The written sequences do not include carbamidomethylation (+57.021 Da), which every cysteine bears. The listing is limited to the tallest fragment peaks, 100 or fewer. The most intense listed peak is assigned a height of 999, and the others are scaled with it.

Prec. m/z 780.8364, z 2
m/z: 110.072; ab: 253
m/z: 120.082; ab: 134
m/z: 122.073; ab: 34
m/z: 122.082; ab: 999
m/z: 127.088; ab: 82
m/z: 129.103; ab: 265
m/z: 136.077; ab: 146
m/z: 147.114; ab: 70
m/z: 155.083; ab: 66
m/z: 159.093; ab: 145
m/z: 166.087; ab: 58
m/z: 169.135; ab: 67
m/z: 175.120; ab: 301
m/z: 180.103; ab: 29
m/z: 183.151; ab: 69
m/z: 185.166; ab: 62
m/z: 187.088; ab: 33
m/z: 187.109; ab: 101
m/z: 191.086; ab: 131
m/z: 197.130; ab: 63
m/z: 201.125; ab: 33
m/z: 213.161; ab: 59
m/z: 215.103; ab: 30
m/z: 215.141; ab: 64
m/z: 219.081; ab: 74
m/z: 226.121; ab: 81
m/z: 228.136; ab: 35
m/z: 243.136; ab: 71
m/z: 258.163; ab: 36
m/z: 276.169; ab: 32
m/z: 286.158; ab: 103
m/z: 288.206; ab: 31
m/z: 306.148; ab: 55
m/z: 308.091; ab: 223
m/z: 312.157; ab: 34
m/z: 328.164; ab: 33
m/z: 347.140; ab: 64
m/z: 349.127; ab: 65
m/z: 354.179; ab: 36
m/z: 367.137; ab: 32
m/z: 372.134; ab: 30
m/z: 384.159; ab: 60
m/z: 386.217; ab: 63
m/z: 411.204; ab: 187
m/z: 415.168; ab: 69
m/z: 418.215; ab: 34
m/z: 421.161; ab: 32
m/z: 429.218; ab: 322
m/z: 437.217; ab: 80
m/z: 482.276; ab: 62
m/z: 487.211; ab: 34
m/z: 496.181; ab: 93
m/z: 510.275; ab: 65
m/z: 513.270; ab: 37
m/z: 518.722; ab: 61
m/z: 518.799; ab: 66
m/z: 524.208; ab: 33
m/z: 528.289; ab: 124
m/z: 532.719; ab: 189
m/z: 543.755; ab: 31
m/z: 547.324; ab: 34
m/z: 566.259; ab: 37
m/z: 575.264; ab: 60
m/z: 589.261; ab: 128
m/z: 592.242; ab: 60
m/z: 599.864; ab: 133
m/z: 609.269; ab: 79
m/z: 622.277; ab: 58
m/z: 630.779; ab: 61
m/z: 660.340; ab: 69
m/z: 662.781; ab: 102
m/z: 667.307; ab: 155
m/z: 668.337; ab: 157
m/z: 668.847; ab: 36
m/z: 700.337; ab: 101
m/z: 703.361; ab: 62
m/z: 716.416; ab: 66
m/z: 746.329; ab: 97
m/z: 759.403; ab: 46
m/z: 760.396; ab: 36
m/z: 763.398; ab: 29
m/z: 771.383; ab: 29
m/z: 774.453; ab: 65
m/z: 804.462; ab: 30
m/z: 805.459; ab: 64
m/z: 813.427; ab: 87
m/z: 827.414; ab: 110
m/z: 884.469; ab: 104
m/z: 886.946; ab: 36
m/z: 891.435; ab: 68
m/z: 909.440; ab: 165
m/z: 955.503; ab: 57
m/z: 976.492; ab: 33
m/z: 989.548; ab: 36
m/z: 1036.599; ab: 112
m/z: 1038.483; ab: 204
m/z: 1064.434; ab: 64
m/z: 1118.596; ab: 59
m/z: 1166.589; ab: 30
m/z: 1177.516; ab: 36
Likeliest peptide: DNHEIHSACLM[+15.9949]AF (confidence 99%)
PTMs: oxidation on M11 | Share of listed intensity explained: 17% | Backbone bonds with an ion: 8 of 12 | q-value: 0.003 | Precursor neutral mass: 1559.658 Da | Order taken from the database: D1-H3, S7-C9
Fragment matches: 110.07 immonium H | 532.72 b9++ | 120.08 immonium F | 589.26 b10++ | 662.78 b11++ | 746.33 b6 | 496.18 b4 | 609.27 b5 | 349.13 b3-H2O | 1064.43 b9 | 384.16 y3 | 592.24 b5-NH3 | 166.09 y1 | 1177.52 b10 | 524.21 b9-NH3++ | 367.14 b3

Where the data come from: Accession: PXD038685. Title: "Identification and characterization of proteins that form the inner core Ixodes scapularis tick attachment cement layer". Species in the dataset: Ixodes scapularis and Oryctolagus cuniculus. The sample: extract: urea protein extract, trypsin digest. Peptides were produced with trypsin as the protease. Which instrument? Q Exactive HF.